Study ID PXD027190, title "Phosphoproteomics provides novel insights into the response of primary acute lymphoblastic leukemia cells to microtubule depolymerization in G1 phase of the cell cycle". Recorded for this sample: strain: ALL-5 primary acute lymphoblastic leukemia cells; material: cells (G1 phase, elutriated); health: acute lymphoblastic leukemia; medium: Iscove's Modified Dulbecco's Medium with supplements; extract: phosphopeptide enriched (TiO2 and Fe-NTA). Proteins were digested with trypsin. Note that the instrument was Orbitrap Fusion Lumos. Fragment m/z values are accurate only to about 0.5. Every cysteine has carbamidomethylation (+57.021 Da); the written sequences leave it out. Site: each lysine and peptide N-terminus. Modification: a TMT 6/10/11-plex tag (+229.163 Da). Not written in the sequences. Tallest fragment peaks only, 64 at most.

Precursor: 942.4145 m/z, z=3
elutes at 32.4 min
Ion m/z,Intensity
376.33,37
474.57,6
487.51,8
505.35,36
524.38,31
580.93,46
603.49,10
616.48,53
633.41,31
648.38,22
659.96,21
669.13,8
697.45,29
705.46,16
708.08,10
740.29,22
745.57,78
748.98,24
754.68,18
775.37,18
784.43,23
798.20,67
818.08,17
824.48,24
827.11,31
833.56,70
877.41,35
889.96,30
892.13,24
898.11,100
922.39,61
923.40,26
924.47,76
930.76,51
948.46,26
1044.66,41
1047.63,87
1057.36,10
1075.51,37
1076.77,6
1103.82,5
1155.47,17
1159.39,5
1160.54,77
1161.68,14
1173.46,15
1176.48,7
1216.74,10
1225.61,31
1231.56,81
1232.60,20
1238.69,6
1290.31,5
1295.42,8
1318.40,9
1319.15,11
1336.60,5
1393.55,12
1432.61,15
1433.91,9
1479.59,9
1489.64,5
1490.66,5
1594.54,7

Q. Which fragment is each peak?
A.
y1 376.33
y2 505.35
b3 603.49
b9^2+ or y3-NH3 616.48
y3 633.41
y9-H3PO4^2+ 648.38
b10^2+ 659.96
y8^2+ 669.13
y9^2+ 697.45
y10-H3PO4^2+ 705.46
b11-H2O^2+ 708.08
b12^2+ 745.57
y11-H3PO4^2+ 748.98
y10^2+ 754.68
y12-H3PO4^2+ 784.43
y11^2+ 798.20
b13-H2O^2+ 818.08
y12-H2O^2+ 824.48
b13^2+ 827.11
y12^2+ or b5 833.56
y5 877.41
y13^2+ 889.96
b6 948.46
y6 1044.66
b7 1047.63
y7-H3PO4 1075.51
y7-H2O 1155.47
b8 1160.54
b8 isotope 1161.68
y7 1173.46
b19-H2O^2+ 1216.74
b19^2+ 1225.61
b9 1231.56
b9 isotope 1232.60
y8-H3PO4 1238.69
y8 1336.60
y9 1393.55
b11 1432.61
y10-NH3 1490.66
y11 1594.54

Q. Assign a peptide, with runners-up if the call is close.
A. DEETEDVLASNGYES[+79.9663]DEQEK
How sure: 99%